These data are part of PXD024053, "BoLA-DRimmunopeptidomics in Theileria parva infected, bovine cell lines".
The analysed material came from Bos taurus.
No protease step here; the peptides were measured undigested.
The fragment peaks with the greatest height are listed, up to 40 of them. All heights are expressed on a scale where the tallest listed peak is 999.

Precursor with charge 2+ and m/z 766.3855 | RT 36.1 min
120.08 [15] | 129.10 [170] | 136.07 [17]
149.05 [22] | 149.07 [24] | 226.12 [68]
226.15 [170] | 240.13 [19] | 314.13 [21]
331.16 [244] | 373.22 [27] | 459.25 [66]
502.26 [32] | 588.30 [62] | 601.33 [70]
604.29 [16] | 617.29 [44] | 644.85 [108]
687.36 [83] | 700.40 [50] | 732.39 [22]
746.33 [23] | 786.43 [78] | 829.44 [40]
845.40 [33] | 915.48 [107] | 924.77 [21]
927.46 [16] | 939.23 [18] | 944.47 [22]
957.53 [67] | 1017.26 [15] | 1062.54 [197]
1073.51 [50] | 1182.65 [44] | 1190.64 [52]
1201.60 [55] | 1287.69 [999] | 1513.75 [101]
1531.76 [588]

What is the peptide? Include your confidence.
1. EDPKFEVVEKPQS (prob. 99%)

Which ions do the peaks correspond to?
331.16 → y3
459.25 → y4
588.30 → y5
687.36 → y6
786.43 → y7
915.48 → y8
1062.54 → y9
1190.64 → y10
1287.69 → y11
617.29 → b5
746.33 → b6
845.40 → b7
944.47 → b8
1073.51 → b9
1201.60 → b10
314.13 → a3
1531.76 → prec
226.12 → int(PQ)
226.15 → int(PK)
373.22 → int(PKF)
502.26 → int(PKFE)
601.33 → int(PKFEV)
700.40 → int(PKFEVV)
120.08 → immonium F

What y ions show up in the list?
y3, y4, y5, y6, y7, y8, y9, y10 and y11.